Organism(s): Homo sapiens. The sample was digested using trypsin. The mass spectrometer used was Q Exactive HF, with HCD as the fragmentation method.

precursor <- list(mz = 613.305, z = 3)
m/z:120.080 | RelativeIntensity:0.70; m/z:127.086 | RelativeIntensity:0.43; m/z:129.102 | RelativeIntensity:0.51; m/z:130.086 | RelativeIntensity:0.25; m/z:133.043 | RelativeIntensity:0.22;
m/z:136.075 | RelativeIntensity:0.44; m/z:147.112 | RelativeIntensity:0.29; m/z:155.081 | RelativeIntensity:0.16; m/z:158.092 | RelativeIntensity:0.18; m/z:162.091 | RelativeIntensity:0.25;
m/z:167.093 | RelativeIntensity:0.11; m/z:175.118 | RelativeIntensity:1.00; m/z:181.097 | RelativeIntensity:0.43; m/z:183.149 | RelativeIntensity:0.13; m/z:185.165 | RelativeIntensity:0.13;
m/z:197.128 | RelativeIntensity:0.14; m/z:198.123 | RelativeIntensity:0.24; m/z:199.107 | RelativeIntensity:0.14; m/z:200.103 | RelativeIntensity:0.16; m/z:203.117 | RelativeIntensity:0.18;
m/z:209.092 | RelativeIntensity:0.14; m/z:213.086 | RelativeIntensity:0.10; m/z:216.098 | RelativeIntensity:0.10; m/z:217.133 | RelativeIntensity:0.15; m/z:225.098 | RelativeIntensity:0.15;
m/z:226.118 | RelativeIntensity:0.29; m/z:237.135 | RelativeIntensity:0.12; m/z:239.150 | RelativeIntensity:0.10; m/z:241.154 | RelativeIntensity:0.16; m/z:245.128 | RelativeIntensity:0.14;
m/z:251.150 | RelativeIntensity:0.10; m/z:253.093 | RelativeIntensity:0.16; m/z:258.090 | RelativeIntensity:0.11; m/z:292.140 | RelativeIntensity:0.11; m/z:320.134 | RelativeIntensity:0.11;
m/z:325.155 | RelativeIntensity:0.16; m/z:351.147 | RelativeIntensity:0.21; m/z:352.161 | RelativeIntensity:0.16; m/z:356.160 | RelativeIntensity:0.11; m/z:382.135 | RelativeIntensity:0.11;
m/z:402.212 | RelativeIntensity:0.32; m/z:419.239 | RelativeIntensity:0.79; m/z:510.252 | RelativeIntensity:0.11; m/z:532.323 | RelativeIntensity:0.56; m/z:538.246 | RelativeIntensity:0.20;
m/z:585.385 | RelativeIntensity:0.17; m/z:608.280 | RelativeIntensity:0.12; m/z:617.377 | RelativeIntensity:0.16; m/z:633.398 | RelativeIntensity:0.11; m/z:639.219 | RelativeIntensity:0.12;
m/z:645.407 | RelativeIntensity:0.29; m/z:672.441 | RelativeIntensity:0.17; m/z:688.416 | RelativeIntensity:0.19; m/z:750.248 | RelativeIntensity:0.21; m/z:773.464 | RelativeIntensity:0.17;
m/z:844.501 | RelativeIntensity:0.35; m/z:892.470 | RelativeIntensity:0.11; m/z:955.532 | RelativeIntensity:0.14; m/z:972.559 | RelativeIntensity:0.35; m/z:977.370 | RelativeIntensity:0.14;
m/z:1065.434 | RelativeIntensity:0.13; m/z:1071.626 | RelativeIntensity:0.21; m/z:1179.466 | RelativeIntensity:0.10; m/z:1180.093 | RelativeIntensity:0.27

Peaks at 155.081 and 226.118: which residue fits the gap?
Observed difference: 71.037. Matching residue: alanine (A). Residue mass: 71.037.

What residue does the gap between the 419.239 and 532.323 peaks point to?
The interval measures 113.084 and matches leucine or isoleucine (L/I), residue mass 113.084.

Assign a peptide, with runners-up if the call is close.
[+26.0157]-QAC[+57.0215]EDHVQAQILPFR
How sure: 85%

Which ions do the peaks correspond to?
120.080 = F immonium, 127.086 = a(1), 133.043 = C(cam) immonium, 155.081 = b(1), 158.092 = y(1)-NH3, 175.118 = y(1), 198.123 = a(2), 200.103 = internal-QA, 209.092 = b(2)-NH3, 217.133 = internal-PF-CO, 225.098 = internal-DH-CO, 226.118 = b(2), 237.135 = internal-HV, 245.128 = internal-PF, 253.093 = internal-DH, 352.161 = internal-DHV, 382.135 = internal-EDH, 402.212 = y(3)-NH3, 419.239 = y(3), 532.323 = y(4), 645.407 = y(5), 750.248 = b(6)-NH3, 773.464 = y(6), 844.501 = y(7), 955.532 = y(8)-NH3, 972.559 = y(8), 977.370 = b(8)-NH3, 1065.434 = b(9), 1071.626 = y(9)

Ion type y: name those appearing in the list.
y1, y3, y4, y5, y6, y7, y8 and y9.

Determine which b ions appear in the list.
b1, b2 and b9.

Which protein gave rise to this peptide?
Cullin-4A (CUL4A, Q13619), residues 108 to 122.

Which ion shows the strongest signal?
m/z 175.118 = y(1); the last residue (R), charge 1+.